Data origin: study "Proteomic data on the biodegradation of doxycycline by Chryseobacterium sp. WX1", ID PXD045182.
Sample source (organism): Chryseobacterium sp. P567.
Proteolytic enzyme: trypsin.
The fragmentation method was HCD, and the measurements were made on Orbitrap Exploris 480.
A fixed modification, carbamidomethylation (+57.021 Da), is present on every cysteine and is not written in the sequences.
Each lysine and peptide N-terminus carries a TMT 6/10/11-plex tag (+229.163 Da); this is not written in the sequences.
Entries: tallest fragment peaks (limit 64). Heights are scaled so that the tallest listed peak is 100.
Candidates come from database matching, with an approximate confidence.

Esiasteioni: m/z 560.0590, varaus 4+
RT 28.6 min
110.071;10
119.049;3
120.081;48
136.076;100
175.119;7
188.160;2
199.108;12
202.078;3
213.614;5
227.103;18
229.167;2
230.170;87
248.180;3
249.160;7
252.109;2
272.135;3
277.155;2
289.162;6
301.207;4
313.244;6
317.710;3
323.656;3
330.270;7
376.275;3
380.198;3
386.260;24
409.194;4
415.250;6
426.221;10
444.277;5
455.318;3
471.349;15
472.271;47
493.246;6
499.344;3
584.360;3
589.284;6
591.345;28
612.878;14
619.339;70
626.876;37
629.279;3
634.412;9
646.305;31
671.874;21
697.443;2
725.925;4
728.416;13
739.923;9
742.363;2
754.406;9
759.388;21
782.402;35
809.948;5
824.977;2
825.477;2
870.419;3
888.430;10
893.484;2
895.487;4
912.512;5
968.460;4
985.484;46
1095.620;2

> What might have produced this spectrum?
AGGGFYLKPEIGYHNR [secure, 99%]

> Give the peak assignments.
136.076 is Y immonium | 230.170 is intact tag | 619.339 is b(5) | 120.081 is F immonium | 472.271 is b(4) | 985.484 is y(8) | 626.876 is b(8) 2+ | 782.402 is b(6) | 646.305 is y(5) | 591.345 is a(5) | 759.388 is y(6) | 671.874 is y(9) 2+ | 227.103 is PE internal | 471.349 is LK internal | 728.416 is y(10) 2+ | 199.108 is PE-CO internal | 110.071 is H immonium | 426.221 is y(3) | 888.430 is y(7) | 739.923 is b(10) 2+ | 634.412 is YLK internal | 754.406 is a(6) | 175.119 is y(1) | 249.160 is YL-CO internal | 493.246 is y(8) 2+ | 589.284 is y(4) | 289.162 is y(2) | 415.250 is b(3) | 809.948 is y(11) 2+ | 213.614 is y(3) 2+ | 444.277 is a(4) | 968.460 is y(8)-NH3 | 409.194 is y(3)-NH3 | 895.487 is b(7) | 301.207 is b(1) | 584.360 is KPE internal | 629.279 is y(5)-NH3 | 323.656 is y(5) 2+ | 455.318 is KP internal | 870.419 is y(7)-H2O | 380.198 is y(6) 2+ | 272.135 is y(2)-NH3 | 252.109 is HN internal | 825.477 is b(12) 2+ iso1 | 697.443 is LKPE internal | 742.363 is y(6)-NH3 | 277.155 is YL internal | 824.977 is b(12) 2+

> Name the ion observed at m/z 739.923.
m/z 739.923 is b(10) 2+: the first 10 residues (AGGGFYLKPE), charge 2+.

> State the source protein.
Outer membrane protein beta-barrel domain-containing protein (EU348_16210, A0A411DQN4, Chryseobacterium indologenes), residues 131 to 146.

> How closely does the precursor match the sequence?
Calculated m/z 560.0612 implies an error of -4.0 ppm.